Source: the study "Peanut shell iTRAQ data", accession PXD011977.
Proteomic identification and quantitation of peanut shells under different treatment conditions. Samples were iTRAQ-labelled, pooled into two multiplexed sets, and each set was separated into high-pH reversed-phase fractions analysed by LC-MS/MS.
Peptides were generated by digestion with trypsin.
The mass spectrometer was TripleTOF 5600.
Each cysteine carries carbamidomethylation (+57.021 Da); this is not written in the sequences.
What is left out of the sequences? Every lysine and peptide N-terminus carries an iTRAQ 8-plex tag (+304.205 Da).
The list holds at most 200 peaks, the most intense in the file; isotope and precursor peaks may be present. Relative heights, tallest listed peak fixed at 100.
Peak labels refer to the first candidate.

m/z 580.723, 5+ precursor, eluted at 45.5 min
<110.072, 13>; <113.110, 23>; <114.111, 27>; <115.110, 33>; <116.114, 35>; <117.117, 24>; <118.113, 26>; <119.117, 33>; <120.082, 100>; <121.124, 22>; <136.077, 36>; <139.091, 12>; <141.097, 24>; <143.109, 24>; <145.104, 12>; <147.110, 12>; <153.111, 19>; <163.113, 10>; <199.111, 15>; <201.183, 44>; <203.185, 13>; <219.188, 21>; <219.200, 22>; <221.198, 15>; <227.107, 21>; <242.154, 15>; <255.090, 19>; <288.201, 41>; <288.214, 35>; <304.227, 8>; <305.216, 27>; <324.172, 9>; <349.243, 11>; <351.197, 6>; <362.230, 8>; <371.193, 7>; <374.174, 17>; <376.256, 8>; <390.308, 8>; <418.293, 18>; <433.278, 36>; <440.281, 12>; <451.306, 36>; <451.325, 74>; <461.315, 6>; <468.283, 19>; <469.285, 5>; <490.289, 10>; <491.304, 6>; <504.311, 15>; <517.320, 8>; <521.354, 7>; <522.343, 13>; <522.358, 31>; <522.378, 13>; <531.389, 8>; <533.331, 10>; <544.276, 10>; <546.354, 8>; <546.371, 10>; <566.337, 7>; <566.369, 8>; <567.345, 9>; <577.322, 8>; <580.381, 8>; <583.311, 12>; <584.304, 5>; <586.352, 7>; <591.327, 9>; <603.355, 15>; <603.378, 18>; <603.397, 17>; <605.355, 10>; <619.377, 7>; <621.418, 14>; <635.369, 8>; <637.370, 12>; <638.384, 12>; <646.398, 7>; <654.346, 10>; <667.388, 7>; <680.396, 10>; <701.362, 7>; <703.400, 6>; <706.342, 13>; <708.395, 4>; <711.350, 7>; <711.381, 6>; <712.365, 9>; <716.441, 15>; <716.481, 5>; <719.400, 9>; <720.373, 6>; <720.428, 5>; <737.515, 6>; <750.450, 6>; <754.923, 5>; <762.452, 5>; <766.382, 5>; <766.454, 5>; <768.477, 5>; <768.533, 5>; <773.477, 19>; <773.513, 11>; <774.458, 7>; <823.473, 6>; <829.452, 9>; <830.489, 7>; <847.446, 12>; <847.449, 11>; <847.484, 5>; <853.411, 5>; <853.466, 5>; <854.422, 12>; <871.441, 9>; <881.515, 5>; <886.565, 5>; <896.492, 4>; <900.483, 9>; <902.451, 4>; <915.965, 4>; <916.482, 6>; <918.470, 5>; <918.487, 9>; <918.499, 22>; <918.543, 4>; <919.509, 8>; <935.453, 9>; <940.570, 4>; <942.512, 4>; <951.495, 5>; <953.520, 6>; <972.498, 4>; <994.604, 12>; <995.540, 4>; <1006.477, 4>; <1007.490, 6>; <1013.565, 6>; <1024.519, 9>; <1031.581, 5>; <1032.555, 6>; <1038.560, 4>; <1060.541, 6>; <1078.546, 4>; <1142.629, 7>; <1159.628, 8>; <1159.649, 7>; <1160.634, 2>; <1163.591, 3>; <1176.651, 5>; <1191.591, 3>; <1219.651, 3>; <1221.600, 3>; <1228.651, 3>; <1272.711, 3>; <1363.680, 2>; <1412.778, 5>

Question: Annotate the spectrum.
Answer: 451.33 -> y_1 | 522.36 -> y_2 | 621.42 -> y_3 | 994.60 -> y_6 | 433.28 -> b_1 | 504.31 -> b_2 | 605.36 -> b_3 | 719.40 -> b_4 | 847.45 -> b_5 | 918.50 -> b_6 | 1031.58 -> b_7 | 1159.63 -> b_8 | 1272.71 -> b_9 | 829.45 -> b_5-H2O | 900.48 -> b_6-H2O | 1013.57 -> b_7-H2O | 1142.63 -> b_8-NH3 | 577.32 -> precursor-NH3^5 | 374.17 -> PEF internal | 544.28 -> PEFVA internal | 136.08 -> Imm-Y | 305.22 -> intact tag | 113.11 -> reporter | 114.11 -> reporter | 115.11 -> reporter | 116.11 -> reporter | 117.12 -> reporter | 118.11 -> reporter | 119.12 -> reporter | 919.51 -> b_6 isotope | 1160.63 -> b_8 isotope

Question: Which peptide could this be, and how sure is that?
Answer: QATNQALQLLQDNYPEFVAK
Match confidence: 99%